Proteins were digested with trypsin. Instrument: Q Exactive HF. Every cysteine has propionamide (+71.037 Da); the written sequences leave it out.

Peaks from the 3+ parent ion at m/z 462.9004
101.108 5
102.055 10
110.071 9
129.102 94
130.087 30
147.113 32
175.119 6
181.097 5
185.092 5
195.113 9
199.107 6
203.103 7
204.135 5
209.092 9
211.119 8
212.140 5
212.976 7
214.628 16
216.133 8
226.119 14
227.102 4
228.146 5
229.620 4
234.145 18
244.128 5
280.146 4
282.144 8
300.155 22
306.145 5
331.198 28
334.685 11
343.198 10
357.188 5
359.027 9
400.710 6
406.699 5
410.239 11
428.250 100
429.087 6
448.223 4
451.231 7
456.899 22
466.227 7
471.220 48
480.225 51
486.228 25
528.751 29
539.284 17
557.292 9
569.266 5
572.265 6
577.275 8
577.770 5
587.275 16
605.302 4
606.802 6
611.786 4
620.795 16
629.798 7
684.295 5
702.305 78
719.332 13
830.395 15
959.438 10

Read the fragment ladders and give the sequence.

At charge 3+, a precursor m/z of 462.9004 gives a neutral mass of 1385.679 Da.

y ions in order from the C-terminus, measured from water plus a proton (19.018):
y1 147.113: +128.095 = K
y2 234.145: +87.032 = S
y3 331.198: +97.053 = P
y4 428.250: +97.052 = P
y5 557.292: +129.042 = E
How far from the last y ion to MH+? 829.39 = a gap (residues unknown)

b series, read from the N-terminus, starting from a proton (1.007):
b2 228.146: +227.139 = a gap consistent with A + R, or L/I + N, or Q + V
b3 357.188: +129.042 = E
b4 486.228: +129.040 = E
b5 587.275: +101.047 = T
b6 702.305: +115.030 = D
b7 830.395: +128.090 = K
b8 959.438: +129.043 = E

Combined: (227.139 Da)EETDKEPPSK. These steps give only the mass of each gap.

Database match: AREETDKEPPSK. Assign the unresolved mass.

The gap of 227.139 is AR, calculated 227.138.
Calculated mass 1385.679 Da; observed 1385.679 Da.

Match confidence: near certain
Fragment assignments:
* 101.108 = Imm-K
* 102.055 = Imm-E
* 129.102 = y(1)-H2O
* 130.087 = y(1)-NH3
* 147.113 = y(1)
* 185.092 = internal PS
* 195.113 = internal PP
* 199.107 = internal EP-CO
* 209.092 = internal EP-H2O
* 211.119 = b(2)-NH3
* 214.628 = y(4)^2+
* 216.133 = y(2)-H2O
* 227.102 = internal EP
* 228.146 = b(2)
* 234.145 = y(2)
* 244.128 = internal DK
* 282.144 = internal PPS
* 331.198 = y(3)
* 334.685 = y(6)-NH3^2+
* 343.198 = y(6)^2+
* 357.188 = b(3)
* 400.710 = y(7)^2+
* 406.699 = b(7)-H2O^2+
* 410.239 = y(4)-H2O
* 428.250 = y(4)
* 451.231 = y(8)^2+
* 456.899 = parent-H2O^3+
* 471.220 = b(8)-H2O^2+
* 480.225 = b(8)^2+
* 486.228 = b(4)
* 528.751 = b(9)^2+
* 539.284 = y(5)-H2O
* 557.292 = y(5)
* 569.266 = b(5)-H2O
* 577.275 = b(10)^2+
* 587.275 = b(5)
* 611.786 = b(11)-H2O^2+
* 620.795 = b(11)^2+
* 684.295 = b(6)-H2O
* 702.305 = b(6)
* 830.395 = b(7)
* 959.438 = b(8)